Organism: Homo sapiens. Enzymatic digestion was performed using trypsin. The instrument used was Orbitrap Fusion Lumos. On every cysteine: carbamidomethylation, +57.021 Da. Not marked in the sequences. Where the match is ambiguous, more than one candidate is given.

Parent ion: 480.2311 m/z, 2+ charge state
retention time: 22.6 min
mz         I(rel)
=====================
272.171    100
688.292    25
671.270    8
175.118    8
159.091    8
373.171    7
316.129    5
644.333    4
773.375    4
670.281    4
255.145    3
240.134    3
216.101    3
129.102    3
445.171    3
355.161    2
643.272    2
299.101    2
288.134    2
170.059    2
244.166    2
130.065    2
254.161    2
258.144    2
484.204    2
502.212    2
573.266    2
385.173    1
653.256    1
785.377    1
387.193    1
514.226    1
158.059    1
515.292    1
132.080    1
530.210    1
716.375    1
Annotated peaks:
imm W 159.091
y1 175.118
EK-H2O internal 240.134
y2-H2O 254.161
y2-NH3 255.145
EK internal 258.144
y2 272.171
a2 288.134
b2 316.129
EKD-H2O internal 355.161
EKD internal 373.171
b3 445.171
EEKD internal 502.212
y4 515.292
b4 573.266
y5 644.333
b5-H2O 670.281
b5-NH3 671.270
b5 688.292
y6 773.375
Proposed peptides: {"WEEKDPR": 0.99}
Chemical formula: C42H62N12O14 | Precursor mass error: -3.3 ppm | Bond coverage: 6 of 6 | Protein's organism: Homo sapiens | Measured neutral mass: 958.448 Da